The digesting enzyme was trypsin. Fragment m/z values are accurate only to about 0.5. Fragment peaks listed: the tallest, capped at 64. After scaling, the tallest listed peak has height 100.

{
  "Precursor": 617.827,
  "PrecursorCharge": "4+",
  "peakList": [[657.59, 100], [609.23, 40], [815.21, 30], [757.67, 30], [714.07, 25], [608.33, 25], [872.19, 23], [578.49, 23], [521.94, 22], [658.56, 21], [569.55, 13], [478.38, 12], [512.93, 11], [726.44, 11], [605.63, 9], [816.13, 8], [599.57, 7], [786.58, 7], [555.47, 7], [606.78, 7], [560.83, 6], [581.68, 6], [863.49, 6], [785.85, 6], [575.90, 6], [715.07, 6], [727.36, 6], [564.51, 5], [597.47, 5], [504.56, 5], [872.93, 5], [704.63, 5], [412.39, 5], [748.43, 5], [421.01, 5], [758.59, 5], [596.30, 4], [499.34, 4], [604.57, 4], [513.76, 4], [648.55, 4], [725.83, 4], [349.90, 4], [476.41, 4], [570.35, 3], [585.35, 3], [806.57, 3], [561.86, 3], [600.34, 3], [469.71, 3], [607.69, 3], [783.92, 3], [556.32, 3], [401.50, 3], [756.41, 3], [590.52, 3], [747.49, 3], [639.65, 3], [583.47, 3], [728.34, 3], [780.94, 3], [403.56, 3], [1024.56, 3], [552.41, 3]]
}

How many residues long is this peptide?
22 amino acid residues.

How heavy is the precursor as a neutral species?
In daltons, 2467.279, from (m/z − 1.00728) × 4.

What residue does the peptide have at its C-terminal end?
Arginine, R.

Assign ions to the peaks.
{"757.67": "y14++", "815.21": "y15++", "872.19": "y16++", "499.34": "b4+", "726.44": "b6+", "478.38": "b8++", "512.93": "b9-H2O++ or y9-H2O++", "521.94": "b9++ or y9++", "569.55": "b10-H2O++ or y10-H2O++", "578.49": "b10++ or y10++", "657.59": "y12++ or b12++", "714.07": "y13++ or b13++", "727.36": "b6+ 13C"}

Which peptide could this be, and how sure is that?
INRDNLNDSISAILQASQDKPR
Confidence in the match: 0.99
Not ruled out: -

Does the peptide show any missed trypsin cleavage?
Missed cleavage count: 1; located after R3.

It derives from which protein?
Large ribosomal subunit protein uL1 (A0A8W8MU73), residues 4 to 25 (not unique: other genes encoding it, 3).

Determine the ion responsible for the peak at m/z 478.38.
m/z 478.38: b8++, the first 8 residues (INRDNLND), charge 2+.

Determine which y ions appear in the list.
y14, y15 and y16.